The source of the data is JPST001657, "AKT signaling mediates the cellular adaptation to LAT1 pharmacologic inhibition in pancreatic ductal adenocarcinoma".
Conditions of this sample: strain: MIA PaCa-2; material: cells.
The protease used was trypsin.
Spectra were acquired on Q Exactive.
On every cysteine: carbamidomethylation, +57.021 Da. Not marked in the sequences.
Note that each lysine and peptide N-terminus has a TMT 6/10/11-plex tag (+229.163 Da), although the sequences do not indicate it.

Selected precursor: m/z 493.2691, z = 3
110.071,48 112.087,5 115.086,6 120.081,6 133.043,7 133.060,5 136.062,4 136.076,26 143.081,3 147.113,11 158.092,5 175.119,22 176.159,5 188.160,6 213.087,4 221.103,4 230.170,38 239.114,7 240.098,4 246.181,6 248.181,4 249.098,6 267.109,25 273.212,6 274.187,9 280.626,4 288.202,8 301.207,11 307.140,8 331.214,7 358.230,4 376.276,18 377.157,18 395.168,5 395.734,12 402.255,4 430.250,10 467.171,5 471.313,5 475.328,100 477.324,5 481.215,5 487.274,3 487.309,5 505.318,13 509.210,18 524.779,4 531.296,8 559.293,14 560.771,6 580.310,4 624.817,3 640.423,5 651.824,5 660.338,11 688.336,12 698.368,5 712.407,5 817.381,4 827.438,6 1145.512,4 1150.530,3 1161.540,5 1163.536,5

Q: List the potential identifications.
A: AEEEEREK 0.99

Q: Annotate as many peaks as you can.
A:
ion	m/z
y(1) +K	376.276
y(2) +E	505.318
y(3)²⁺ +R	331.214
y(4)²⁺ +E	395.734
y(6)²⁺ +EE	524.779
b(1) +A	301.207
b(2) +E	430.250
b(3) +E	559.293
b(4) +E	688.336
b(5) +E	817.381
y(2)-H2O	487.309
a(1)	273.212
a(2)	402.255
a(3)	531.296
a(4)	660.338
R-NH3 immonium	112.087
intact tag	230.170

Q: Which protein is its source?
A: Nuclear speckle splicing regulatory protein 1 (NSRP1, Q9H0G5), residues 156 to 163.

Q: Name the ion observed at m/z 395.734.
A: That's y(4)²⁺ at m/z 395.734, in other words the last 4 residues (EREK), charge 2+.

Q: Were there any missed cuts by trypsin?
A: 1, located after R6.

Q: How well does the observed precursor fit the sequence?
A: Error in ppm: +2.0 (calculated m/z 493.2681).